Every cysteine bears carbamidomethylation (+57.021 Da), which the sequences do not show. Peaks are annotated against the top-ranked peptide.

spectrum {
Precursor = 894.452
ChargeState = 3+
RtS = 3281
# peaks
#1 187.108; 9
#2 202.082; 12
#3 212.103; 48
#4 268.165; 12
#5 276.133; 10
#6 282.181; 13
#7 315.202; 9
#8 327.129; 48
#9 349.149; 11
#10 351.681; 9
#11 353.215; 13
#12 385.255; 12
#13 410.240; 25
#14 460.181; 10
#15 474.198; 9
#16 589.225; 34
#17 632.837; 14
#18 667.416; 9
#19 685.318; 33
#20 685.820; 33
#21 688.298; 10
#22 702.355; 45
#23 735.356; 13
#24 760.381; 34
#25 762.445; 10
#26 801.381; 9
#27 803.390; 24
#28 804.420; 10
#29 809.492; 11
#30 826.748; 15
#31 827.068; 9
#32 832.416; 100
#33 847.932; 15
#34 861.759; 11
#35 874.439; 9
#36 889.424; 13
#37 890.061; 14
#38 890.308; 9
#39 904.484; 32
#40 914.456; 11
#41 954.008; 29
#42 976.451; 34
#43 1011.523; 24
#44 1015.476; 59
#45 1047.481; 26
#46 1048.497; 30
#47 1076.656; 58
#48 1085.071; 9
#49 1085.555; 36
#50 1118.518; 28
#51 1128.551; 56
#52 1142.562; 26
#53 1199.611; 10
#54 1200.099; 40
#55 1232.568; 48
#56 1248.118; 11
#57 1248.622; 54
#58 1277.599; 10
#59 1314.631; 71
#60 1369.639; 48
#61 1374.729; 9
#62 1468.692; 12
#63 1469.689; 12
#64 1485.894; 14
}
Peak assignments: 187.108 b2; 327.129 int. PND; 385.255 y3; 474.198 int. PNDF; 589.225 int. PNDFD; 685.318 y13²⁺; 685.820 y13²⁺ 13C; 688.298 int. PNDFDV; 760.381 y7; 832.416 y23³⁺; 847.932 y16²⁺; 889.424 y8; 904.484 y17²⁺; 954.008 y18²⁺; 976.451 y9; 1011.523 y19²⁺; 1047.481 y10; 1085.071 y20²⁺; 1118.518 y11; 1142.562 y21²⁺; 1199.611 y22²⁺; 1232.568 y12; 1248.118 y23²⁺; 1369.639 y13; 1468.692 y14; 1469.689 y14 13C
Sequence: VSPNDFDVLLLVHNAASEGTGCPIR
Est. probability: 99%
Formula: C116H185N33O38S
Calculated monoisotopic mass: 2680.3279 Da
Matched intensity: 46%
Cleavages seen: 17 of 24
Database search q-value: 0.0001
Residues the ladder does not order: V1-S2, G19-C22, P23-R25

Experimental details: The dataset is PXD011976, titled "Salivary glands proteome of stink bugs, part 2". The biological material was derived from Nezara viridula. Sample details: material: salivary glands; sex and stage: mature female; extract: soluble protein extract, trypsin digest. enzyme=trypsin. What were the spectra measured on? Q Exactive Plus.